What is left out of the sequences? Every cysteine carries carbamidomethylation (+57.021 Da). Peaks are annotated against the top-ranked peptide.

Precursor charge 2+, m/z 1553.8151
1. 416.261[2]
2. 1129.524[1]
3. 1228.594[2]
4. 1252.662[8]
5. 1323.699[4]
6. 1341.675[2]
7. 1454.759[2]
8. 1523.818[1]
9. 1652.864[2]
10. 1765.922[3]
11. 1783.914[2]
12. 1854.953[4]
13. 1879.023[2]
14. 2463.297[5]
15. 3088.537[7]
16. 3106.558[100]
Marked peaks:
m/z 416.261: y3+
m/z 1252.662: y12+
m/z 1323.699: y13+
m/z 1523.818: y15+
m/z 1652.864: y16+
m/z 1879.023: y18+
m/z 2463.297: y24+
m/z 1129.524: b11+
m/z 1228.594: b12+
m/z 1341.675: b13+
m/z 1454.759: b14+
m/z 1783.914: b17+
m/z 1854.953: b18+
Proposed sequence: LVQSTDGYAGHVIIETVAPNSPAAIADLQR - 90%
Molecular formula: C136H220N38O45
Intensity explained: 25%
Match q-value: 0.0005
Source protein: PDZ domain-containing protein 8 (PDZD8, Q8NEN9)
Protein's organism: Homo sapiens
Order not fixed by the main ion series: L1-D6, G7-H11, T16-V17, P19-D27, L28-R30

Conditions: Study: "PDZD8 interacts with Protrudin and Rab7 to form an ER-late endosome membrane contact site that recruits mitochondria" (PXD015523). Sample species: Homo sapiens. Sample conditions: strain: HCT116; material: cells; treatment: DSP crosslinking; extract: immunoprecipitation, on-bead tryptic digest. Digest: trypsin. The instrument in this experiment was Q Exactive Plus. Peaks come from MaxQuant's processed lists, in which most multiply charged fragments are given as 1+.